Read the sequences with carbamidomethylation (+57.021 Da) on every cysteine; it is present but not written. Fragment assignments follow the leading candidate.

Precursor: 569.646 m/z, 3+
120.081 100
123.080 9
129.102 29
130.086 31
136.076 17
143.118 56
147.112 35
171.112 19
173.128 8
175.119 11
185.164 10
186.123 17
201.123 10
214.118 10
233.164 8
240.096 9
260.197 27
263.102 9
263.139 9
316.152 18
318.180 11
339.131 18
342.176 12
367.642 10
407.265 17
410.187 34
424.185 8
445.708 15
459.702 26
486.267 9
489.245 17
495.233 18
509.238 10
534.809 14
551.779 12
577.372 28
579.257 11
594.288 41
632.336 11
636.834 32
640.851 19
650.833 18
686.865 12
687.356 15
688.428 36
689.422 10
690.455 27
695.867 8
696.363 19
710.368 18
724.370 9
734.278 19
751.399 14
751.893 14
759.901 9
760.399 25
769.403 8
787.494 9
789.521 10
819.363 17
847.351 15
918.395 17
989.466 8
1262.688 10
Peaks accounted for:
- y1 +K, 147.11
- y2 +L, 260.20
- y3 +F, 407.27
- y5 +GI, 577.37
- y6 +L, 690.46
- y7 +V, 789.52
- y12^2, 640.85
- b2 +AV, 171.11
- b7, 734.28
- b9 +LA, 918.40
- y1-H2O, 129.10
- y1-NH3, 130.09
- y12-H2O, 1262.69
- y12-NH3^2, 632.34
- y13-H2O^2, 695.87
- y13-NH3^2, 696.36
- y14-H2O^2, 759.90
- y14-NH3^2, 760.40
- a2, 143.12
- GIF internal, 318.18
- F immonium, 120.08
Sequence: AVQQPDGLAVLGIFLK plus a potassium ion in place of a proton (+37.956 Da), site not determined
Probability correct: 90%
Competing matches: none close
Measured neutral mass: 1705.916 Da

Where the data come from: Organism: Mus musculus. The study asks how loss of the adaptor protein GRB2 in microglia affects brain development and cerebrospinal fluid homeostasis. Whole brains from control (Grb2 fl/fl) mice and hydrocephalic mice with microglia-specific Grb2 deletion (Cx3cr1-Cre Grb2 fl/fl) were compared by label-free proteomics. Experimental condition: material: whole brain; genotype: microglia-specific Grb2 knockout (Cx3cr1-Cre Grb2 fl/fl); health: hydrocephalus. enzyme=trypsin. Which instrument and fragmentation? Q Exactive Plus and HCD.